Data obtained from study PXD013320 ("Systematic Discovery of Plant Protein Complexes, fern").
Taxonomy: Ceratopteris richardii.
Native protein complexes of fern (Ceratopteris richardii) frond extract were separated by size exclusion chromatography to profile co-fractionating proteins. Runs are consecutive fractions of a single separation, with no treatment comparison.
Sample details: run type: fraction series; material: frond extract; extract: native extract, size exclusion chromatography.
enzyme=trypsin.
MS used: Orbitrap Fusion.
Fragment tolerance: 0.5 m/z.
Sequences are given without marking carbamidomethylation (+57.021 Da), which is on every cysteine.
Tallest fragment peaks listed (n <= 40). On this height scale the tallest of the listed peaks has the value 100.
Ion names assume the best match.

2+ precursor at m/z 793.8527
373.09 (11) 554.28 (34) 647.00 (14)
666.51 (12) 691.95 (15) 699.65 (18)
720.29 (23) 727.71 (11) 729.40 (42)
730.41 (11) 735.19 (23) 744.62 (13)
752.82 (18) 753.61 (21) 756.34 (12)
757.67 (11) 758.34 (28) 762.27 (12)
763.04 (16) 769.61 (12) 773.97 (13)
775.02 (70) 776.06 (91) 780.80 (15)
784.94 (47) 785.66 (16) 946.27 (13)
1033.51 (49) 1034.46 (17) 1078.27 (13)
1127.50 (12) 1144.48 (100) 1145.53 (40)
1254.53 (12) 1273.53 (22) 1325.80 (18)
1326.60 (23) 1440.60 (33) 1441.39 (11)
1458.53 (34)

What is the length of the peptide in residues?
The peptide has 13 residues.

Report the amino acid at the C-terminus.
Lysine (K).

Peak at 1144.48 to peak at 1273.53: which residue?
A gap of 129.05 fits glutamate (E), residue mass 129.04.

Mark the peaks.
- y4, 554.28
- y7, 946.27
- y9, 1144.48
- y10, 1273.53
- y12, 1458.53
- b9, 1033.51
- b12, 1440.60
- y3-H2O, 373.09
- y9-NH3, 1127.50
- p-H2O++, 784.94
- b9 iso1, 1034.46
- y9 iso1, 1145.53

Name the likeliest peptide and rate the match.
KGQEPTNYDYEDK
Assignment confidence: near certain, 99%

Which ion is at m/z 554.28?
Peak at m/z 554.28, assigned y4: the last 4 residues (YEDK), charge 1+.

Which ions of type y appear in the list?
y4, y7, y9, y10 and y12.

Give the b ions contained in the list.
b9 and b12.